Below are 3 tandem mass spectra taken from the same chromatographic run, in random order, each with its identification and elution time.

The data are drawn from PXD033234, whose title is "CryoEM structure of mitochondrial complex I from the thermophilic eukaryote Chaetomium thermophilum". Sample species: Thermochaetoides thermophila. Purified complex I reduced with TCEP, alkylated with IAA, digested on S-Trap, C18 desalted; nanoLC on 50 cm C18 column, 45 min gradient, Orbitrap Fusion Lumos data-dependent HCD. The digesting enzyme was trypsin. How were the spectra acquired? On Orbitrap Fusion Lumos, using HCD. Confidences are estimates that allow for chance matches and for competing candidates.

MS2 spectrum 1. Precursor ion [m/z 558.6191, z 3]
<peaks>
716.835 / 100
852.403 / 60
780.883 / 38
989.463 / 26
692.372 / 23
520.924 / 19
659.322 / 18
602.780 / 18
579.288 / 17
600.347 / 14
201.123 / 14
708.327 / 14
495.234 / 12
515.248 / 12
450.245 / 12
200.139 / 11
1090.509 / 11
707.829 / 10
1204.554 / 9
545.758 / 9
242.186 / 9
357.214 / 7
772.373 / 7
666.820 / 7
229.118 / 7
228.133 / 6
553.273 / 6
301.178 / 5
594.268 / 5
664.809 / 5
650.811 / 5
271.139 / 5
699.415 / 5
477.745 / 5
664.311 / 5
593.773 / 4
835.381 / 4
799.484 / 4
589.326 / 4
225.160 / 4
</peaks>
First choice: LKDINTHC[Carbamidomethyl]LEQFR 99%
Fragment matches:
m/z 716.835: y11^2
m/z 852.403: y6
m/z 780.883: y12^2
m/z 989.463: y7
m/z 692.372: y5
m/z 520.924: y12^3
m/z 659.322: y10^2
m/z 602.780: y9^2
m/z 579.288: y4
m/z 201.123: int. DI-28
m/z 708.327: y11-17^2
m/z 495.234: y7^2
m/z 450.245: y3
m/z 200.139: int. IN-28
m/z 1090.509: y8
m/z 707.829: y11-18^2
m/z 1204.554: y9
m/z 545.758: y8^2
m/z 242.186: b2
m/z 357.214: b3
m/z 772.373: y12-17^2
m/z 229.118: int. DI
m/z 228.133: int. IN
m/z 594.268: y9-17^2
m/z 650.811: y10-17^2
m/z 593.773: y9-18^2
m/z 835.381: y6-17
m/z 225.160: b2-17
tR = 34.8 min

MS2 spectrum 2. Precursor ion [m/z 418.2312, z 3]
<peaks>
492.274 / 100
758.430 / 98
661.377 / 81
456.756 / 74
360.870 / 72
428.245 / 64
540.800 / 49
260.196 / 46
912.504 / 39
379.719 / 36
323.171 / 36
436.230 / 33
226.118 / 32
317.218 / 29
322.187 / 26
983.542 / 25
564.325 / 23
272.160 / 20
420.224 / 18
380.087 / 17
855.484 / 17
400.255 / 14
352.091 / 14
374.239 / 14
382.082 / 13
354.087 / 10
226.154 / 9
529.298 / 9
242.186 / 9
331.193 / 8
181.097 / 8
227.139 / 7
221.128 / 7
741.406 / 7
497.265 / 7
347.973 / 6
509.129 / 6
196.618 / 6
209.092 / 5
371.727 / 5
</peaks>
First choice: ATPAGPPPKNFR 99%
Fragment matches:
m/z 492.274: y9^2
m/z 758.430: y6
m/z 661.377: y5
m/z 456.756: y8^2
m/z 360.870: y10^3
m/z 428.245: y7^2
m/z 540.800: y10^2
m/z 912.504: y8
m/z 379.719: y6^2
m/z 323.171: b4-18
m/z 436.230: y3
m/z 226.118: int. PAG
m/z 322.187: y2
m/z 983.542: y9
m/z 564.325: y4
m/z 420.224: int. PAGPP
m/z 855.484: y7
m/z 226.154: int. PK
m/z 331.193: y5^2
m/z 741.406: y6-17
tR = 24.6 min

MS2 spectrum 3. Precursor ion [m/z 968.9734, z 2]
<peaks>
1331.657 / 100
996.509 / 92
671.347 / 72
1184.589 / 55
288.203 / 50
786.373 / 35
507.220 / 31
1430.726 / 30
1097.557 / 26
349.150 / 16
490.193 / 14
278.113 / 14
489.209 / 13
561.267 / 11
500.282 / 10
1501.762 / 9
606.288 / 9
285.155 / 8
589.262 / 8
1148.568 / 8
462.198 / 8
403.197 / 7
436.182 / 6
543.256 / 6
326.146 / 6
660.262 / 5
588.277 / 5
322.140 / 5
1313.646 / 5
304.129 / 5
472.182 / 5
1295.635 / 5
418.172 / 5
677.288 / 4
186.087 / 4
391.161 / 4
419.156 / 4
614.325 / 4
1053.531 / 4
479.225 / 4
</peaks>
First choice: SAYNAVFSTPIN[Deamidated]GNPDLR 99%
Fragment matches:
m/z 1331.657: y12
m/z 996.509: y9
m/z 671.347: y6
m/z 1184.589: y11
m/z 288.203: y2
m/z 786.373: y7
m/z 507.220: b5
m/z 1430.726: y13
m/z 1097.557: y10
m/z 349.150: int. AYN
m/z 490.193: b5-17
m/z 278.113: int. YN
m/z 489.209: b5-18
m/z 500.282: y4
m/z 1501.762: y14
m/z 606.288: b6
m/z 285.155: int. NAV
m/z 589.262: b6-17
m/z 436.182: b4
m/z 588.277: b6-18
m/z 322.140: b3
m/z 1313.646: y12-18
m/z 304.129: b3-18
m/z 418.172: b4-18
m/z 186.087: int. NA
m/z 419.156: b4-17
m/z 614.325: y5
m/z 479.225: a5
tR = 41.4 min